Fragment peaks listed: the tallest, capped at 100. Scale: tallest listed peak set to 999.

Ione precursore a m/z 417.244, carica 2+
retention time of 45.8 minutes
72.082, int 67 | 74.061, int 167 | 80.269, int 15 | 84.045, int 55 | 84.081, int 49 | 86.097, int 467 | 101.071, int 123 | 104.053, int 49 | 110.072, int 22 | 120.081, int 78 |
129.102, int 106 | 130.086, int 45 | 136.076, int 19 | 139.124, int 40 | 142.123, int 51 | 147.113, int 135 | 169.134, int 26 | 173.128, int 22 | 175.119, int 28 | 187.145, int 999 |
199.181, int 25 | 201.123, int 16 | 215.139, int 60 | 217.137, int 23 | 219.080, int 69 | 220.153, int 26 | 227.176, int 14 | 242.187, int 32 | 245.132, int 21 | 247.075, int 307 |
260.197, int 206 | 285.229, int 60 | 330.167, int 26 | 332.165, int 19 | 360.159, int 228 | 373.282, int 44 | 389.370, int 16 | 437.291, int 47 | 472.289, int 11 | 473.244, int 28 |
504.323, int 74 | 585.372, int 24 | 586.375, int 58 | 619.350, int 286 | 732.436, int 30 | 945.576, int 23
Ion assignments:
- 147.113: y1
- 260.197: y2
- 373.282: y3
- 504.323: y4
- 619.350: y5
- 732.436: y6
- 215.139: b2
- 330.167: b3
- 129.102: y1-H2O
- 130.086: y1-NH3
- 242.187: y2-H2O
- 74.061: a1
- 187.145: a2
- 199.181: internal IL-CO
- 217.137: internal MI-CO
- 219.080: internal DM-CO
- 227.176: internal IL
- 245.132: internal MI
- 247.075: internal DM
- 360.159: internal IDM
- 473.244: internal IDMI
- 84.081: K-NH3 immonium
- 86.097: L/I immonium
- 104.053: M immonium
Sequence: TIDMILK
Assignment confidence: 99%
Lower-ranked matches: none
Modifications: none | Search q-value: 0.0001 | Measured neutral mass: 832.473 Da

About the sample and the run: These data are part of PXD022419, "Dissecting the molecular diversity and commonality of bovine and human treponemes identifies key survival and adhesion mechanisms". Recorded for this sample: organism: Treponema phagedenis; material: cell pellet. Digestion was done with trypsin. The measurements were made on Q Exactive.